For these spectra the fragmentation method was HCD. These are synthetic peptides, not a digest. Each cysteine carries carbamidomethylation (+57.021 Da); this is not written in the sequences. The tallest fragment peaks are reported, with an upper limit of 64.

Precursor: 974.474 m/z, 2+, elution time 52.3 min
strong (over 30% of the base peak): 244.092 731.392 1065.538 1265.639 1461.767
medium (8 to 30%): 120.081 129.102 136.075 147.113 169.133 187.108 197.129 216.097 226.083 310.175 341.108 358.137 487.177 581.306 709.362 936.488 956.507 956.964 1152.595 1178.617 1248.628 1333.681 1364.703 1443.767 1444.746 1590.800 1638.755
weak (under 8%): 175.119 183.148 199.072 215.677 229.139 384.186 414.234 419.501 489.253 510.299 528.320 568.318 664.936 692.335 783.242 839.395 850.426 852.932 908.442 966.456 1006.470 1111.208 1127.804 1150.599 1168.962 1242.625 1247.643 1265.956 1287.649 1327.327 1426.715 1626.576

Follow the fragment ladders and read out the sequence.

Since the precursor at m/z 974.474 has charge 2+, its neutral mass is 1946.933 Da.

y ladder as read from the C-terminus, with water plus a proton (19.018) as the base:
y1 147.113: +128.095 = K
y2 310.175: +163.062 = Y
y4 581.306: +271.131 = perhaps D + R (order unknown)
y5 709.362: +128.056 = Q
y7 936.488: +227.126 = perhaps A + R, or L/I + N, or Q + V (order unknown)
y8 1065.538: +129.050 = E
y9 1178.617: +113.079 = L/I
y10 1265.639: +87.022 = S
y11 1364.703: +99.064 = V
y12 1461.767: +97.064 = P
y13 1590.800: +129.033 = E
Taking the last y ion from MH+ leaves 357.14 = an unassigned stretch

Start at 1.007 (a proton) and follow the b series from the N-terminus:
b2 244.092: +243.085 = perhaps D + Q, or E + N, or G + W (order unknown)
b3 358.137: +114.045 = N
b4 487.177: +129.040 = E
b(n) 1638.755: +1151.578 = an unassigned stretch
What remains between the final b ion and the whole peptide (MH+, less water)? 291.18 = perhaps K + Y (order unknown)

Result: <243.085>NEPVSLE<227.126>Q<271.131>YK, incomplete where a mass is shown. L = Leu or Ile.

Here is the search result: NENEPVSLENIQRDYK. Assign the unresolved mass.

NE weighs 243.086, for the gap of 243.085.
NI weighs 227.127, for the gap of 227.126.
RD weighs 271.128, for the gap of 271.131.
The peptide's calculated mass is 1946.933 Da.

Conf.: 99%
Ions assigned:
m/z 1461.767: y12+
m/z 244.092: b2+
m/z 1265.639: y10+
m/z 731.392: y12++
m/z 1065.538: y8+
m/z 310.175: y2+
m/z 487.177: b4+
m/z 936.488: y7+
m/z 226.083: b2-H2O+
m/z 129.102: y1-H2O+
m/z 358.137: b3+
m/z 169.133: internal PV-CO
m/z 1444.746: y12-NH3+
m/z 216.097: a2+
m/z 1178.617: y9+
m/z 709.362: y5+
m/z 1364.703: y11+
m/z 1590.800: y13+
m/z 147.113: y1+
m/z 1248.628: y10-NH3+
m/z 341.108: b3-NH3+
m/z 581.306: y4+
m/z 197.129: internal PV
m/z 187.108: internal VS
m/z 1443.767: y12-H2O+
m/z 1638.755: b14+
m/z 136.075: immonium Y
m/z 908.442: y15-H2O++
m/z 1247.643: y10-H2O+
m/z 852.932: y14++
m/z 692.335: y5-NH3+